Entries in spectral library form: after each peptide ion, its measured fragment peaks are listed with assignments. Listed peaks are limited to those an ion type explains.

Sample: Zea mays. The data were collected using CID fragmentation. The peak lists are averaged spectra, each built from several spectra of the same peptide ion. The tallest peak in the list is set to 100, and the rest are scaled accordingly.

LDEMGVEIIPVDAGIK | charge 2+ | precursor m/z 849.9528
[358.155 27] [b_3]
[388.248 6] [y_4]
[423.289 5] [IIPV internal]
[433.132 7] [DEMG internal]
[489.193 11] [b_4]
[503.274 7] [y_5]
[518.219 6] [a_5]
[546.214 20] [b_5]
[617.286 16] [a_6]
[627.270 7] [b_6-18]
[645.282 35] [b_6]
[699.393 100] [y_7]
[735.886 6] [y_14^2]
[746.327 6] [a_7]
[756.312 6] [b_7-18]
[774.322 31] [b_7]
[812.476 55] [y_8]
[840.935 7] [prec-18^2]
[841.436 8] [prec-18^2 iso1]
[859.409 5] [a_8]
[869.400 5] [b_8-18]
[887.405 30] [b_8]
[925.559 37] [y_9]
[1000.489 16] [b_9]
[1054.601 60] [y_10]
[1153.668 9] [y_11]
[1210.688 22] [y_12]
Reliability: 0.99

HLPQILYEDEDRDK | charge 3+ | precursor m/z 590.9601
[223.149 19] [a_2]
[226.115 19] [PQ internal]
[251.146 24] [b_2]
[476.253 48] [b_4]
[561.344 16] [a_5]
[589.336 100] [b_5]
[662.300 27] [y_5]
[702.420 46] [b_6]
[751.847 11] [y_12-18^2]
[760.308 25] [y_6-17]
[760.854 90] [y_12^2]
[777.328 64] [y_6]
[888.355 11] [y_7-18]
[906.370 82] [y_7]
[1069.428 62] [y_8]
[1182.516 19] [y_9]
[1295.588 17] [y_10]
Reliability: 0.99

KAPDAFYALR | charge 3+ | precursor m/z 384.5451
[207.112 18] [YA-28 internal]
[213.085 31] [PD internal]
[235.105 59] [YA internal]
[271.176 38] [y_2-17]
[288.201 18] [y_2]
[355.156 26] [APDA internal]
[359.238 98] [y_3]
[412.217 18] [b_4]
[431.188 15] [PDAF internal]
[455.258 17] [a_5]
[483.253 37] [b_5]
[522.299 100] [y_4]
[630.321 18] [b_6]
[669.370 19] [y_5]
Reliability: 0.99

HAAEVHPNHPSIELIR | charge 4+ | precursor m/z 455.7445
[209.098 11] [b_2]
[271.172 15] [y_2-17]
[280.132 16] [b_3]
[371.676 12] [b_7^2]
[391.162 11] [b_4-18]
[401.281 20] [y_3]
[409.176 46] [b_4]
[410.185 18] [b_4 iso1]
[427.216 13] [PSIE internal]
[428.698 12] [b_8^2]
[437.207 10] [AEVH internal]
[446.210 8] [PNHP internal]
[480.247 28] [a_5]
[490.228 10] [b_5-18]
[508.241 77] [b_5]
[513.287 11] [y_4-17]
[530.319 80] [y_4]
[531.329 12] [y_4 iso1]
[540.292 10] [PSIEL internal]
[579.799 7] [y_10-17^2]
[617.301 16] [a_6]
[643.401 69] [y_5]
[645.300 60] [b_6]
[712.425 15] [y_6-18]
[730.437 100] [y_6]
[809.476 21] [y_7-18]
[827.486 91] [y_7]
[828.398 21] [a_8]
[856.397 19] [b_8]
Reliability: 0.99